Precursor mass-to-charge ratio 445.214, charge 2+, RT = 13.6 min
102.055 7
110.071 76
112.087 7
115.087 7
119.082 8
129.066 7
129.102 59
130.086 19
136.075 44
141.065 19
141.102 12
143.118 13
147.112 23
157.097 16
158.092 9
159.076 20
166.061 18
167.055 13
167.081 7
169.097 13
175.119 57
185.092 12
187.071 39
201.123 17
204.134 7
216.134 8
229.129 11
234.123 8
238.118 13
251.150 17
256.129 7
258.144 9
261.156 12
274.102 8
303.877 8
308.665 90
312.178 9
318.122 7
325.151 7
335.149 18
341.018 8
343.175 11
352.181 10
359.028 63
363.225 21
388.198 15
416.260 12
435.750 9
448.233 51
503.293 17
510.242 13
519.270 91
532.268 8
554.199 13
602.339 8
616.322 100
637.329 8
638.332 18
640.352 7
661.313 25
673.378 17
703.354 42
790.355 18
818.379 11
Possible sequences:
#1 ADSPALC[+57.0215]R (99%)
Formula: C35H60N12O13S | Intensity explained: 48% | Backbone bonds with an ion: 7 of 7 | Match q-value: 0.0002 | Protein match: Sphingomyelin phosphodiesterase (SMPD1, P17405) | Protein's organism: Homo sapiens | Order not fixed by the main ion series: none
Annotation:
616.322: y5
519.270: y4
308.665: y5²⁺
175.119: y1
448.233: y3
703.354: y6
187.071: b2
159.076: a2
335.149: y2
157.097: int(SP-CO)
169.097: int(PA)
238.118: int(SPA-H2O)
185.092: int(SP)
141.102: int(PA-CO)
343.175: y6-H2O²⁺
818.379: y7
352.181: y6²⁺
158.092: y1-NH3
274.102: b3
112.087: imm R-NH3
318.122: y2-NH3
167.081: int(SP-H2O)
256.129: int(SPA)

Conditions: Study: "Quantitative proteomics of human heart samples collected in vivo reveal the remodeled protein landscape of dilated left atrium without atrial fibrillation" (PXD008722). Derived from Homo sapiens. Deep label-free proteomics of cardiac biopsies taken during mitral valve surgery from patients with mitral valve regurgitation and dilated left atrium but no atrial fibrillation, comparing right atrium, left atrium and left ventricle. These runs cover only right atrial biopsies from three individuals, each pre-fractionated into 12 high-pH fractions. The proteins had been digested by trypsin. The instrument was Q Exactive, and the fragmentation method was HCD.